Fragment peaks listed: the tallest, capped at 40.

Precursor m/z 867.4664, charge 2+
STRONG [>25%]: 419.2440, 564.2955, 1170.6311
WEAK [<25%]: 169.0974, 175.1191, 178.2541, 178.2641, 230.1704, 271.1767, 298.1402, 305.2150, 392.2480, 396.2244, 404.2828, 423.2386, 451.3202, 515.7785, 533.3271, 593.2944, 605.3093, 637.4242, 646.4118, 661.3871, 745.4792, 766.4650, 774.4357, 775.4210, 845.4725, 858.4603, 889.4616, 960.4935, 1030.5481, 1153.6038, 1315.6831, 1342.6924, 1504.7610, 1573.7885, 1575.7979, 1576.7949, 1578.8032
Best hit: [TMTpro]-SGDPIANAVADMLR (high)
Modifications: a TMTpro tag on the N-terminus
Calculated monoisotopic mass: 1732.9103 Da
Precursor mass error: +4.6 ppm
Backbone bonds with an ion: 9 of 13
Organism: Mus musculus
Order taken from the database: G2-D3, P4-I5, A10-D11, M12-L13
Fragment ions: 175.1191 = y(1); 419.2440 = y(3); 605.3093 = y(5); 775.4210 = y(7); 889.4616 = y(8); 960.4935 = y(9); 1170.6311 = y(11); 1342.6924 = y(13); 392.2480 = b(1); 564.2955 = b(3); 774.4357 = b(5); 845.4725 = b(6); 1030.5481 = b(8); 1315.6831 = b(11); 271.1767 = y(2)-NH3; 1153.6038 = y(11)-NH3; 858.4603 = p-H2O(2+); 396.2244 = int. PIAN; 305.2150 = tag ion

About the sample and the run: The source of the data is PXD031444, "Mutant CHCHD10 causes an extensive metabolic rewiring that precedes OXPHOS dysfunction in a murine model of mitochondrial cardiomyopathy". The origin of the sample is Mus musculus. The proteins had been digested by trypsin. MS instrument: Orbitrap Fusion Lumos | fragmentation: HCD.